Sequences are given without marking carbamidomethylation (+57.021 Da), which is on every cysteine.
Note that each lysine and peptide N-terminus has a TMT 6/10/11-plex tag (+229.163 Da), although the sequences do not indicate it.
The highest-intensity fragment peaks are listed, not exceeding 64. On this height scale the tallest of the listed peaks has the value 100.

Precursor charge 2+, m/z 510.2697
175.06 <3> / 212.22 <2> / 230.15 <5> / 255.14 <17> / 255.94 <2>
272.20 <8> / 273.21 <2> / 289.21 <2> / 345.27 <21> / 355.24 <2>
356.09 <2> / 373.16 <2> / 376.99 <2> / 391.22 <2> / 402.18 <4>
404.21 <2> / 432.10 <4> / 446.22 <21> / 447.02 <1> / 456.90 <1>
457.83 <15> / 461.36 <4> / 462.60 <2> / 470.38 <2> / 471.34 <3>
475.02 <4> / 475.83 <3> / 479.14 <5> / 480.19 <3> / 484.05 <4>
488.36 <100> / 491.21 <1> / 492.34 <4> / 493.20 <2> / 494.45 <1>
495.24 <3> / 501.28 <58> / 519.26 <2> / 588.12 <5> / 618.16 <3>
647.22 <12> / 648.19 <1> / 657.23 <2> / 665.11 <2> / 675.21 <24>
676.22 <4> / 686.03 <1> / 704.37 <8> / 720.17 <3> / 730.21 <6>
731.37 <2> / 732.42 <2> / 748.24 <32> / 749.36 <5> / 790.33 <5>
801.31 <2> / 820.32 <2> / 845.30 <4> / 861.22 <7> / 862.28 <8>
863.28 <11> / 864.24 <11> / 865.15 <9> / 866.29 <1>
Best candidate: DSSQTPR [very high]
Molecular formula: C38[13C]4H71N12[15N]O16; Calculated mass: 1018.5246 Da; Intensity explained: 31%; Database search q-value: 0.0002; Taxon: Mus musculus; Order not shown by the fragments: none
Interpreted peaks:
748.24: b5
675.21: y6
345.27: b1
255.14: y2-NH3
647.22: b4
272.20: y2
730.21: b5-H2O
749.36: b5 isotope
588.12: y5
676.22: y6 isotope
432.10: b2
845.30: b6
175.06: y1
519.26: b3
356.09: y3-NH3
648.19: b4 isotope

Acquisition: The sample under study is from Mus musculus. Proteolysis: trypsin. Acquired with CID fragmentation. Fragment m/z values are accurate only to about 0.5.